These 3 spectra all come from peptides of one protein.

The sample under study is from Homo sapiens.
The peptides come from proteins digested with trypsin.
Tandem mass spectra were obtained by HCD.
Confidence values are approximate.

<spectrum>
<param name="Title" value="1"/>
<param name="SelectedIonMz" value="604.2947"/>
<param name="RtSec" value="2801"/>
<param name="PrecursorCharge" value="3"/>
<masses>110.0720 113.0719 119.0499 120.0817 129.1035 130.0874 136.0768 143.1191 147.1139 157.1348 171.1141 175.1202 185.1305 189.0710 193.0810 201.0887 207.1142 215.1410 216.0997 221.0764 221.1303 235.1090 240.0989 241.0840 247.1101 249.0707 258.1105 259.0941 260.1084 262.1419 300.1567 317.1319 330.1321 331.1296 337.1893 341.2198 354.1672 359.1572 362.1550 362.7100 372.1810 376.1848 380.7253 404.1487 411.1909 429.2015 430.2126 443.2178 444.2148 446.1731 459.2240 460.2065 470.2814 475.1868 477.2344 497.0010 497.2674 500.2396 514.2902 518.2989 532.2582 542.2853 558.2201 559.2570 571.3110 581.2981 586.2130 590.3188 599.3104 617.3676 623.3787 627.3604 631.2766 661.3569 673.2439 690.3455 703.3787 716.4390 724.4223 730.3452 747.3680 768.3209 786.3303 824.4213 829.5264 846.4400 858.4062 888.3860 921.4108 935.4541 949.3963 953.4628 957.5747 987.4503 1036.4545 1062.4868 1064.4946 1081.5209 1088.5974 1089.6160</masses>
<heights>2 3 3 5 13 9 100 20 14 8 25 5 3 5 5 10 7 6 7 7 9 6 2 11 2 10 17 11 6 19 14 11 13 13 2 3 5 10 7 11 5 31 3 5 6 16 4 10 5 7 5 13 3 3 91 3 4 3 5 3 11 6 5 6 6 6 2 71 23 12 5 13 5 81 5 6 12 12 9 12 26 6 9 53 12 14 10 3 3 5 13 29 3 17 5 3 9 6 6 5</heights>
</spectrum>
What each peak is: y1-H2O (129.1035) | y1-NH3 (130.0874) | immonium Y (136.0768) | a2 (143.1191) | y1 (147.1139) | int. AI-CO (157.1348) | b2 (171.1141) | int. AI (185.1305) | int. GM (189.0710) | int. AE (201.0887) | int. YA-CO (207.1142) | int. IT (215.1410) | int. TN (216.0997) | int. YA (235.1090) | int. QE-H2O (240.0989) | int. EE-H2O (241.0840) | int. QE (258.1105) | int. EE (259.0941) | int. MQ (260.1084) | y2 (262.1419) | b3 (300.1567) | int. GMQ (317.1319) | int. AEE (330.1321) | int. TND (331.1296) | int. EEL-H2O (354.1672) | y3-NH3 (359.1572) | int. EEL (372.1810) | y3 (376.1848) | b4-H2O (411.1909) | b4 (429.2015) | int. LGMQ (430.2126) | int. AEEL (443.2178) | int. ITND (444.2148) | int. GMQE (446.1731) | y4-H2O (459.2240) | y4-NH3 (460.2065) | y4 (477.2344) | a5 (514.2902) | y9-H2O^2 (532.2582) | b5 (542.2853) | a6 (571.3110) | b6-H2O (581.2981) | y5 (590.3188) | b6 (599.3104) | y6 (661.3569) | b7 (730.3452) | y7 (824.4213) | b8 (858.4062) | y8-H2O (935.4541) | y8 (953.4628) | b9 (987.4503) | y9-NH3 (1064.4946) | y9 (1081.5209)
Best hit: VAEELGMQEYAITNDK
Match probability: 99%

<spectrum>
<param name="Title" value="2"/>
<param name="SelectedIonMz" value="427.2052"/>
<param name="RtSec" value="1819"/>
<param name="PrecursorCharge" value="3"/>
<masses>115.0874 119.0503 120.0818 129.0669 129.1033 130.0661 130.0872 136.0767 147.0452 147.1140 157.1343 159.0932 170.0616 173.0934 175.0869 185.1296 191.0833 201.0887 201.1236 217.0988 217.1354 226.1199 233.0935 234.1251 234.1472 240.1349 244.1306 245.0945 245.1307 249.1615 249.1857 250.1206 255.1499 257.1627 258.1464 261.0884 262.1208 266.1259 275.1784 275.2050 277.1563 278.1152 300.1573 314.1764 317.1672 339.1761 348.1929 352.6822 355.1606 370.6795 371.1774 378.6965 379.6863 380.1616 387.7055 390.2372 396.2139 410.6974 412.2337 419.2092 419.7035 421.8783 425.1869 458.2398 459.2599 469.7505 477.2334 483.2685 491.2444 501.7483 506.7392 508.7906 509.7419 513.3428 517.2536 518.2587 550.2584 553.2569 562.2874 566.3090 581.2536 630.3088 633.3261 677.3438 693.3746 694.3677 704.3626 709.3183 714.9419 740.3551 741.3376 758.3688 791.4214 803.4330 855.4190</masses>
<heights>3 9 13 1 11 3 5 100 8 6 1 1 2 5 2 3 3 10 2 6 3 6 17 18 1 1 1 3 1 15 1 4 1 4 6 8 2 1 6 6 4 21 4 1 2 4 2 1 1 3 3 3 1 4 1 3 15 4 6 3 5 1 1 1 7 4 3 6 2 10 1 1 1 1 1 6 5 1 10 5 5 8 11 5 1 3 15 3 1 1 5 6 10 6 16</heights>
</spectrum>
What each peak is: immonium F (120.0818) | y1-H2O (129.1033) | y1-NH3 (130.0872) | immonium Y (136.0767) | y1 (147.1140) | int. FP-CO (217.1354) | int. PQ (226.1199) | int. NF-CO (234.1251) | int. FP (245.1307) | a2 (250.1206) | y2-H2O (257.1627) | y2-NH3 (258.1464) | b2-NH3 (261.0884) | int. NF (262.1208) | int. HQ (266.1259) | b2 (278.1152) | y6-NH3^2 (371.1774) | y6^2 (379.6863) | y3 (412.2337) | y7-NH3^2 (419.7035) | b3 (425.1869) | y8-CH4SO^2 (469.7505) | y4 (483.2685) | y8^2 (501.7483) | y9-NH3^2 (550.2584) | y5-CH4SO (566.3090) | int. PQM[Oxidation]AH (581.2536) | y5 (630.3088) | y6-CH4SO (694.3677) | int. PQM[Oxidation]AHQ (709.3183) | y6-NH3 (741.3376) | y6 (758.3688) | y7-CH4SO (791.4214) | y7 (855.4190)
Best hit: YNFPQM[Oxidation]AHQK
Match probability: 99%

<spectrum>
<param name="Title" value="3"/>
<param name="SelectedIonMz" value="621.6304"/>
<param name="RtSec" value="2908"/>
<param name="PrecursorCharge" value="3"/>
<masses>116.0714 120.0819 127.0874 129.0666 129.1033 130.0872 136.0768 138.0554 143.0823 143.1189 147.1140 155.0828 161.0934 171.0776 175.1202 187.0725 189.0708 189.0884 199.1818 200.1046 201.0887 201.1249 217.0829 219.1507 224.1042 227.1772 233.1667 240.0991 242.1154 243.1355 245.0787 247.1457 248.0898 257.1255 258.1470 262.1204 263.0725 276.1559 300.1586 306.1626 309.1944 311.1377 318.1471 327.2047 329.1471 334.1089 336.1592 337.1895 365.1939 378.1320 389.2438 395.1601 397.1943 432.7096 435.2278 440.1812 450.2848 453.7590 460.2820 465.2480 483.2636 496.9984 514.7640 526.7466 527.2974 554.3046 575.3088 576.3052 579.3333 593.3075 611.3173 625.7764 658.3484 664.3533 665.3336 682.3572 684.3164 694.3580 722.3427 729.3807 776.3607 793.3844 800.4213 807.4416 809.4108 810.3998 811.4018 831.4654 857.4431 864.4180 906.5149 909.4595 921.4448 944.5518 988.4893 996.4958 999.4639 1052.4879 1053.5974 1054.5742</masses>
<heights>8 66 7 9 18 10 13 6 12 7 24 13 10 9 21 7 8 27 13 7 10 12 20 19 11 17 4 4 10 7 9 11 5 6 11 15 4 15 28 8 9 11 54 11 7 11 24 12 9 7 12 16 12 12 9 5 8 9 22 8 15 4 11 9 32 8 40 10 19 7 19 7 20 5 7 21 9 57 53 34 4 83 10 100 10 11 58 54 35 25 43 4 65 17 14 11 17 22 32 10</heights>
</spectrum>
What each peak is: a2 (127.0874) | y1-H2O (129.1033) | y1-NH3 (130.0872) | y1 (147.1140) | b2 (155.0828) | int. GAA (200.1046) | b3-H2O (224.1042) | b3 (242.1154) | y2-H2O (258.1470) | y2 (276.1559) | int. DAL (300.1586) | int. QAE-H2O (311.1377) | int. QAE (329.1471) | int. AM[Oxidation]D (334.1089) | b4-H2O (337.1895) | y7-CH4SO^2 (365.1939) | y3 (389.2438) | y7^2 (397.1943) | y8^2 (432.7096) | y4 (460.2820) | b5-H2O (465.2480) | b5 (483.2636) | y10^2 (526.7466) | y5 (575.3088) | b6-H2O (593.3075) | b6 (611.3173) | y6-CH4SO (658.3484) | b7-H2O (664.3533) | b7-NH3 (665.3336) | b7 (682.3572) | y6 (722.3427) | y7-CH4SO (729.3807) | y7-NH3 (776.3607) | y7 (793.3844) | y8-CH4SO (800.4213) | b8 (811.4018) | y9-CH4SO (857.4431) | y8 (864.4180) | y9 (921.4448) | y10-CH4SO (988.4893) | b10 (999.4639) | y10 (1052.4879)
Best hit: GPSIQQAEMGAAM[Oxidation]DALEK
Match probability: 99%

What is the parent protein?
Ribonuclease 3 (DROSHA, Q9NRR4).

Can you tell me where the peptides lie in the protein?
VAEELGMQEYAITNDK (1190-1205), GPSIQQAEMGAAMDALEK (1314-1331), YNFPQMAHQK (1332-1341).

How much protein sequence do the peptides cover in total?
Coverage = 44/1374 residues = 3%.